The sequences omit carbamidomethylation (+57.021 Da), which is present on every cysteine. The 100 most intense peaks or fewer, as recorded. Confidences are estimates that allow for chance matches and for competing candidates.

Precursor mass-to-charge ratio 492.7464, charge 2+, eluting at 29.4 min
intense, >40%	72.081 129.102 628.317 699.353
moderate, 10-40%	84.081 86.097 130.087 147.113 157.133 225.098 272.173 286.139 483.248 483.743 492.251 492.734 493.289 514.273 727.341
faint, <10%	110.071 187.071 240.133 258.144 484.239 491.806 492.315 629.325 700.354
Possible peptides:
* ADVANGANPR - near certain
Modifications: none; Chemical formula: C39H65N15O15; Theoretical neutral mass: 983.4785 Da; Error: -0.2 ppm; Cleavages seen: 5 of 9; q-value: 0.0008; Neutral mass: 983.478 Da
Ion assignments:
72.081,immonium V
187.071,b2
258.144,a3
272.173,y2
286.139,b3
483.743,precursor-H2O++
514.273,y5
628.317,y6
629.325,y6 13C
699.353,y7
700.354,y7 13C

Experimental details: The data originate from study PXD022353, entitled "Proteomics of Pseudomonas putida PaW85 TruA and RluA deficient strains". The biological material was derived from Pseudomonas putida KT2440. Recorded for this sample: strain: PaW85 (KT2440 isogenic); material: whole cells; genotype: wild type; medium: M9 glucose + casamino acids; time: mid-log phase. Digest: trypsin. The experiment used LTQ Orbitrap XL as its mass spectrometer.